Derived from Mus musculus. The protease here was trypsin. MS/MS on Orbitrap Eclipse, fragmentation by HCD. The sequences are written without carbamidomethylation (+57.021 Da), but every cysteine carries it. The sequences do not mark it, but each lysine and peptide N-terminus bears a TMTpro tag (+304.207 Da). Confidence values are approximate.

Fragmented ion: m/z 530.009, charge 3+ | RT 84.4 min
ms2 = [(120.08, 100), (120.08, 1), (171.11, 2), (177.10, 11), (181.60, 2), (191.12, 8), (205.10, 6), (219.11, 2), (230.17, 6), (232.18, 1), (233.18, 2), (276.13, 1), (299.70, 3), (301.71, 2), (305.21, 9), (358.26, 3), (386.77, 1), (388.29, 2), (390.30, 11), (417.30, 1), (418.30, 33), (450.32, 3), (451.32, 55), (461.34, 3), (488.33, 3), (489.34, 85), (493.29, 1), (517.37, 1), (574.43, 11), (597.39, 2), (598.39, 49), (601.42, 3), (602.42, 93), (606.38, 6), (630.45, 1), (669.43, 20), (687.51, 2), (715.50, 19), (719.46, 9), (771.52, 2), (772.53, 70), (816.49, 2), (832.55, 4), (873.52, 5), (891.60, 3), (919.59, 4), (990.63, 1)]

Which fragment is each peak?
y(1) +K at 451.32, y(2) +F at 598.39, y(2)++ at 299.70, y(3) +A at 669.43, y(4) +F at 816.49, y(5) +G at 873.52, b(1) +I at 418.30, b(2) +A at 489.34, b(3) +I at 602.42, b(4) +L at 715.50, b(5) +G at 772.53, b(6) +F at 919.59, b(7) +A at 990.63, a(1) at 390.30, a(2) at 461.34, a(3) at 574.43, a(4) at 687.51, a(6) at 891.60, int(LG) at 171.11, int(GF-CO) at 177.10, int(FA-CO) at 191.12, int(GF) at 205.10, int(FA) at 219.11, int(GFA) at 276.13, immonium F at 120.08, whole tag at 305.21

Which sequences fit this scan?
1. IAILGFAFK (confidence 0.99)

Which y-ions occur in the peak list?
y1, y2, y3, y4 and y5.